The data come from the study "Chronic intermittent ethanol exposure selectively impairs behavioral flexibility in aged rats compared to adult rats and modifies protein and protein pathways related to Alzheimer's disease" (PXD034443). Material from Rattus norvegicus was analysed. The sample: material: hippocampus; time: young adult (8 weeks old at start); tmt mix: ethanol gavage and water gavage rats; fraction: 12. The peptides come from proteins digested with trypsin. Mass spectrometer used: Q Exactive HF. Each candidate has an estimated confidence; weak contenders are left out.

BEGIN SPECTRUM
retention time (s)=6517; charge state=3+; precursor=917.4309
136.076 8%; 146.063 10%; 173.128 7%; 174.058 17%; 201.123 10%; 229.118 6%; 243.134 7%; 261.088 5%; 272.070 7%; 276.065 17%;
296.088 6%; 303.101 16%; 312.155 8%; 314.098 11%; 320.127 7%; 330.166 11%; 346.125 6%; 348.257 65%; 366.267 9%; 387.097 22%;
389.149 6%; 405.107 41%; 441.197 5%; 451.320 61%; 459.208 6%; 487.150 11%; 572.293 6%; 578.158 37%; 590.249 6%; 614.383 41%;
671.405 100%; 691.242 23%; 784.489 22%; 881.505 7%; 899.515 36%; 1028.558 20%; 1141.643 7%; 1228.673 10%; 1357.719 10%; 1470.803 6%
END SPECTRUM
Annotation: {"y3": 671.405, "y1": 451.320, "y2": 614.383, "internal-EC[Carbamidomethyl]D": 405.107, "b4": 578.158, "y5": 899.515, "b5": 691.242, "internal-EC[Carbamidomethyl]D-H2O": 387.097, "y4": 784.489, "y6": 1028.558, "b1": 174.058, "internal-C[Carbamidomethyl]D": 276.065, "b2": 303.101, "internal-TDI": 330.166, "y8": 1228.673, "a1": 146.063, "y9": 1357.719, "internal-SL": 201.123, "Y immonium": 136.076, "internal-TDI-H2O": 312.155, "y7": 1141.643, "internal-LE": 243.134, "y5-H2O": 881.505, "internal-SL-CO": 173.128, "internal-ETDI": 459.208, "y10": 1470.803, "internal-C[Carbamidomethyl]DL": 389.149, "internal-ETD": 346.125, "internal-DL": 229.118, "internal-ME": 261.088}
Peptide: [Acetyl]-MEC[Carbamidomethyl]DLMETDILESLEDLGYK[TMTpro] [0.99]
Modified residues: acetylation on the N-terminus, carbamidomethylation on C3 and a TMTpro tag on K20
Molecular formula: C111[13C]7H189N23[15N]2O43S3
Calculated mass: 2749.2709 Da
Mass error: -0.0 ppm
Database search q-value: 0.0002
From protein: Protein FAM98A (Fam98a, Q5FWT1)
Position in protein: 1-20
Protein's organism: Rattus norvegicus
Precursor neutral mass: 2749.271 Da
Order not shown by the fragments: C3-D4, M6-I10